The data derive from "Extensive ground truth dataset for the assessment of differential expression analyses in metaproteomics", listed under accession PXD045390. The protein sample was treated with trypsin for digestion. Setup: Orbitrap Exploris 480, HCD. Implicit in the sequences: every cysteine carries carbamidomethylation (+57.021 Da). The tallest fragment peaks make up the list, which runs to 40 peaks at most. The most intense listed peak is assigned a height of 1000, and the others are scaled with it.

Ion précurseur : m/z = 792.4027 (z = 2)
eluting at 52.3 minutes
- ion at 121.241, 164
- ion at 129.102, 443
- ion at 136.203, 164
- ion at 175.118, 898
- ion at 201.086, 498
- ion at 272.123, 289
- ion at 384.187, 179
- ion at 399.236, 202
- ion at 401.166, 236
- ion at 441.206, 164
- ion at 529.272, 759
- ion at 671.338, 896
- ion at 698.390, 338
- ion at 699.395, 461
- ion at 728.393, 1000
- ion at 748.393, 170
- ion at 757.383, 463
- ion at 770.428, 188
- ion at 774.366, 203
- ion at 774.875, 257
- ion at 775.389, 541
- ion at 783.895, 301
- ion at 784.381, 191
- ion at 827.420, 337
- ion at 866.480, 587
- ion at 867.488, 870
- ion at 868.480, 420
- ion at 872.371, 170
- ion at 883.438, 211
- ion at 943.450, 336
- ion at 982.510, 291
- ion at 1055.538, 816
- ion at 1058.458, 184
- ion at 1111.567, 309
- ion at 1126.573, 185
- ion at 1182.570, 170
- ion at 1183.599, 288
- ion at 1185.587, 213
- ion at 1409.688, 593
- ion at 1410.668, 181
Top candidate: IERELGEVEAGPER
Confidence in the match: 99%
Close rivals: nothing close
Formula: C66H110N20O25; Cleavages seen: 9 of 13; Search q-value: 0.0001; Precursor neutral mass: 1582.791 Da
Annotated peaks:
175.118 y1
201.086 int EA
384.187 y3-NH3
399.236 b3
441.206 y4-NH3
529.272 y5
671.338 y12++
698.390 b6
757.383 y7
783.895 precursor-NH3++
827.420 b7
943.450 y9
1055.538 b9
1126.573 b10
1183.599 b11
1185.587 y11
1409.688 b13